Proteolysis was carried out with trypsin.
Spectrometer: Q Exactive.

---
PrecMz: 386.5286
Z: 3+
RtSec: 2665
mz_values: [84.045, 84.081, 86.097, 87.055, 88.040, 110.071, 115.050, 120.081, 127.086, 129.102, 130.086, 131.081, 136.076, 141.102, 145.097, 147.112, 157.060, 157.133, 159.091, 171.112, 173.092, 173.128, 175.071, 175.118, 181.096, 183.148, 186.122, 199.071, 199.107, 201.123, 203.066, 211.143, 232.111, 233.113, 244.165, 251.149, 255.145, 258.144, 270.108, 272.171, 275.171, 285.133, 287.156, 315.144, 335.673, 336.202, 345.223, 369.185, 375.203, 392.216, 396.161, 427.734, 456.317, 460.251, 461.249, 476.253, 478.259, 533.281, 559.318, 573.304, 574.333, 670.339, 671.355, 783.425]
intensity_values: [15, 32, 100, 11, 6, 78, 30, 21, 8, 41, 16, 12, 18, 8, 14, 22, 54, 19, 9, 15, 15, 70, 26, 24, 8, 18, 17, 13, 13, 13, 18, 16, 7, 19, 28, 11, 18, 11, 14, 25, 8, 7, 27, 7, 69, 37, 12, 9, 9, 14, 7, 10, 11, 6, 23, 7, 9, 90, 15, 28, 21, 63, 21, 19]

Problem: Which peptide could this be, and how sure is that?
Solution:
#1 SDTALHFNPR, 0.99

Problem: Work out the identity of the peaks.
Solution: 86.097 imm(L/I), 533.281 y4+, 110.071 imm(H), 335.673 y5++, 670.339 y5+, 175.071 a2+, 272.171 y2+, 175.118 y1+, 120.081 imm(F), 783.425 y6+, 203.066 b2+, 255.145 y2-NH3+, 173.092 int TA, 145.097 int TA-CO, 392.216 y6++, 87.055 imm(N), 251.149 int LH, 427.734 y7++, 369.185 y3-NH3+, 478.259 y8++, 285.133 int HF, 88.040 imm(D)

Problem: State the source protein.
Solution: Galectin (MEDL_41145, A0A8S3TGA0), residues 57 to 66.

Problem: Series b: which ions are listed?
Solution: b2.

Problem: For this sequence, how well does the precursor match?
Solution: We calculate m/z 386.5281, so the error is +1.3 ppm.

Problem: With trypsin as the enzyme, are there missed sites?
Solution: No missed cleavages.